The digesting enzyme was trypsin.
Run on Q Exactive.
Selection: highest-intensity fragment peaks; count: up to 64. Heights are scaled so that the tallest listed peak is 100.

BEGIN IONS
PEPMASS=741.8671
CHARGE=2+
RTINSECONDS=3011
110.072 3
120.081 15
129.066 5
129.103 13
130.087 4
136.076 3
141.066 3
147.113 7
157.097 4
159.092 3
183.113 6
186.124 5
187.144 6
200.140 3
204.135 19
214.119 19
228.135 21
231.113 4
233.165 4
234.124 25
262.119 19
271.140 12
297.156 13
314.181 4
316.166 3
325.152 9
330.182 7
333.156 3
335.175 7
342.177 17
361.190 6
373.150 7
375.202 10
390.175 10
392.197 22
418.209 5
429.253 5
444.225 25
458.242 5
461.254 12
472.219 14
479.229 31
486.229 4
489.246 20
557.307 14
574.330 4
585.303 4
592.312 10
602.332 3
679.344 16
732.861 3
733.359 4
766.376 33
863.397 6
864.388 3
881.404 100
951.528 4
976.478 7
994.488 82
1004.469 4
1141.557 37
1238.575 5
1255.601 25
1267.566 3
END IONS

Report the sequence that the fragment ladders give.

Precursor neutral mass is 1481.720 Da (m/z 741.8671, charge state 2+).

y ladder, starting at 19.018 for water plus a proton, read from the C-terminus:
y1 147.113: +128.095 = K
y2 204.135: +57.022 = G
y3 335.175: +131.040 = M
y4 392.197: +57.022 = G
y5 479.229: +87.032 = S
y6 592.312: +113.083 = L/I
y7 679.344: +87.032 = S
y8 766.376: +87.032 = S
y9 881.404: +115.028 = D
y10 994.488: +113.084 = L/I
y11 1141.557: +147.069 = F
y12 1255.601: +114.044 = N
Gap between the last y ion and the whole peptide (MH+): 227.13 = a gap that fits A + R, or L/I + N, or Q + V (order open)

b series read N-terminus first; origin at a proton (1.007):
b ion 129.066: +128.059 = a gap that fits Q, or A + G (order open)
b ion 228.135: +99.069 = V
b ion 342.177: +114.042 = N
b ion 489.246: +147.069 = F
b ion 602.332: +113.086 = L/I

Result: {128.059}VNFLDSSLSGMGK, incomplete where a mass is shown. L = Leu or Ile.

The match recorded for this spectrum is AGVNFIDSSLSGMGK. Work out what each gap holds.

AG accounts for the 128.059 gap (calc. 128.059).
Peptide mass: 1481.718 Da (calculated).

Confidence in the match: very high
Fragment annotation: 881.404 [y9], 994.488 [y10], 1141.557 [y11], 766.376 [y8], 479.229 [y5], 1255.601 [y12], 234.124 [NF-CO internal], 392.197 [y4], 228.135 [b3], 489.246 [b5], 262.119 [NF internal], 214.119 [VN internal], 204.135 [y2], 342.177 [b4], 679.344 [y7], 120.081 [immonium F], 472.219 [b5-NH3], 129.103 [y1-H2O], 271.140 [GVN internal], 461.254 [a5], 375.202 [NFI internal], 592.312 [y6], 325.152 [b4-NH3], 335.175 [y3], 147.113 [y1], 976.478 [y10-H2O], 863.397 [y9-H2O], 361.190 [VNF internal], 418.209 [GVNF internal], 186.124 [y2-H2O], 1238.575 [y12-NH3], 129.066 [b2], 157.097 [GV internal], 130.087 [y1-NH3], 733.359 [prec-NH3^2+], 314.181 [a4], 574.330 [a6], 585.303 [b6-NH3], 864.388 [y9-H2O 13C], 200.140 [a3], 732.861 [prec-H2O^2+], 602.332 [b6]